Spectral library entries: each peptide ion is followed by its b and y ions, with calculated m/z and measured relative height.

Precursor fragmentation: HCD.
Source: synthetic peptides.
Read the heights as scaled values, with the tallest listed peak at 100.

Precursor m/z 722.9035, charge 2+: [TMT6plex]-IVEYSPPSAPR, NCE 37
175.119 : 23 y1, 272.172 : 31 y2, 312.677 : 2 y6^2+
343.209 : 12 y3, 343.254 : 100 b1, 430.241 : 3 y4
442.323 : 44 b2, 527.294 : 10 y5, 571.365 : 80 b3
624.346 : 66 y6, 711.378 : 29 y7, 734.429 : 50 b4
821.461 : 90 b5, 874.442 : 58 y8, 918.513 : 3 b6
1003.484 : 46 y9, 1102.553 : 93 y10, 1173.635 : 7 b9

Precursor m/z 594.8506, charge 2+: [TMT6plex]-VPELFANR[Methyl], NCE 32
189.135 : 15 y1, 303.178 : 1 y2, 329.239 : 95 b1
374.215 : 2 y3, 430.735 : 5 y7^2+, 521.283 : 3 y4
555.334 : 9 b3, 634.367 : 11 y5, 668.418 : 10 b4
763.410 : 2 y6, 815.486 : 6 b5, 860.462 : 100 y7
886.524 : 6 b6, 1000.567 : 6 b7

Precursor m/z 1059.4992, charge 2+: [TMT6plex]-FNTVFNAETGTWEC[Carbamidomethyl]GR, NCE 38
175.119 : 37 y1, 232.140 : 18 y2, 377.239 : 77 b1
392.171 : 64 y3, 491.282 : 76 b2, 521.214 : 16 y4
592.329 : 100 b3, 691.398 : 65 b4, 707.293 : 14 y5
808.341 : 7 y6, 838.466 : 34 b5, 865.362 : 13 y7
952.509 : 25 b6, 966.410 : 26 y8, 1023.546 : 14 b7
1095.452 : 9 y9, 1152.589 : 13 b8, 1166.490 : 11 y10
1253.636 : 3 b9, 1280.532 : 14 y11, 1526.669 : 6 y13
1627.717 : 5 y14, 1741.760 : 3 y15

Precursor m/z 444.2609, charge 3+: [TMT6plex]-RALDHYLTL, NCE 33
132.102 : 12 y1, 233.150 : 17 y2, 343.213 : 47 b4^2+
411.743 : 100 b5^2+, 493.274 : 62 b6^2+, 549.817 : 18 b7^2+
600.340 : 2 b8^2+, 685.419 : 8 b4, 822.478 : 7 b5

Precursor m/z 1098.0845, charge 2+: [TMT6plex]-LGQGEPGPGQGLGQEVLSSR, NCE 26
175.119 : 6 y1, 262.151 : 3 y2, 343.254 : 14 b1
349.183 : 9 y3, 400.276 : 4 b2, 462.267 : 6 y4
528.334 : 11 b3, 561.336 : 11 y5, 585.356 : 8 b4
690.378 : 3 y6, 714.398 : 100 b5, 741.389 : 12 y15^2+
811.451 : 3 b6, 818.437 : 2 y7, 868.473 : 8 b7
875.458 : 9 y8, 926.961 : 6 y19^2+, 988.542 : 2 y9
1022.547 : 2 b9, 1045.564 : 9 y10, 1150.605 : 9 b10
1207.627 : 2 b11, 1320.711 : 3 b12, 1327.696 : 4 y13
1481.771 : 32 y15, 1667.835 : 2 y17

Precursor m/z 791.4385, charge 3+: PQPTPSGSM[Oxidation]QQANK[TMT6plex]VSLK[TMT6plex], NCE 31
226.119 : 67 b2, 323.171 : 1 b3, 376.276 : 7 y1
424.219 : 8 b4, 489.360 : 2 y2, 516.863 : 2 y5^2+
573.884 : 4 y6^2+, 576.392 : 12 y3, 609.403 : 7 y7^2+
673.432 : 5 y8^2+, 675.460 : 5 y4, 810.979 : 4 y10^2+
854.495 : 4 y11^2+, 883.006 : 10 y12^2+, 926.522 : 6 y13^2+
975.048 : 67 y14^2+, 1025.572 : 7 y15^2+, 1074.098 : 100 y16^2+
1146.761 : 1 y6, 1217.798 : 2 y7